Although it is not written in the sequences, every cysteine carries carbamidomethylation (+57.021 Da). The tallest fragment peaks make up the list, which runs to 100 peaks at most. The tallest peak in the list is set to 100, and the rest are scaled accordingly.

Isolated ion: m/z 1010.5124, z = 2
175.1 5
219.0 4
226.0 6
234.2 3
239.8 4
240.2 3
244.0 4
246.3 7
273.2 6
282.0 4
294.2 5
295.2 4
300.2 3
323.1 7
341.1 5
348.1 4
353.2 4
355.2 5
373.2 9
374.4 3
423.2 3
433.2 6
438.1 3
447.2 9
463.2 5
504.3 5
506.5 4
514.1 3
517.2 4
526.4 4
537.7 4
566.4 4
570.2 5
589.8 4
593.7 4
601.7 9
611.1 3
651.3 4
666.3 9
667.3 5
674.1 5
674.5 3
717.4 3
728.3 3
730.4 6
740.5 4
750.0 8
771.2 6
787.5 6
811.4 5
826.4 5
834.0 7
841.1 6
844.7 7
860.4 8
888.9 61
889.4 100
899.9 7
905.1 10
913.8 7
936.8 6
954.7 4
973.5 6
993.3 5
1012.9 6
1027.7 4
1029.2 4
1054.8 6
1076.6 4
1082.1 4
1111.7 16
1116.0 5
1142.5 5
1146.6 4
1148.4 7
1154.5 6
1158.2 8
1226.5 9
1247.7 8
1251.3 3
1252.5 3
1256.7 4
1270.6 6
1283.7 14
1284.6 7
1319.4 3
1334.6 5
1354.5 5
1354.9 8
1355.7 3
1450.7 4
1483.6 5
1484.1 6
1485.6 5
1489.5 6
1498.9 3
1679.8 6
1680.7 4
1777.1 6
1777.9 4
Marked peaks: y1 (175.1); y3 (373.2); y6 (674.5); y7 (787.5); y8 (844.7); y10 (1054.8); y11 (1111.7); y12 (1226.5); y13 (1283.7); y14 (1354.9); y17 (1679.8); y18²⁺ (889.4); b6 (666.3); b3-H2O (323.1); y3 iso1 (374.4); b6 iso1 (667.3); y13 iso1 (1284.6); y14 iso1 (1355.7); y17 iso1 (1680.7)
Candidates:
* DQPPVEAGDGPIGLVMAPTR 0.99
Modifications: none; Formula: C87H142N24O29S; Error: +0.4 ppm; Intensity explained: 33%; Backbone bonds with an ion: 12 of 19; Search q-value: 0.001; Residues the ladder does not order: D1-Q2, P4-E6, P11-I12, V15-A17, P18-T19

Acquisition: Sampled organism(s): Arabidopsis thaliana. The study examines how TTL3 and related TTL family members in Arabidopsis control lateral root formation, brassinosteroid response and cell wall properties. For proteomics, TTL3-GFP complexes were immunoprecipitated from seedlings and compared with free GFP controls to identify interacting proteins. Experimental condition: material: seedlings (2-week-old); extract: anti-GFP immunoprecipitate. Digestion enzyme: trypsin. Mass spectrometer used: Orbitrap Fusion. The fragment scans are low resolution (about ±0.5 m/z).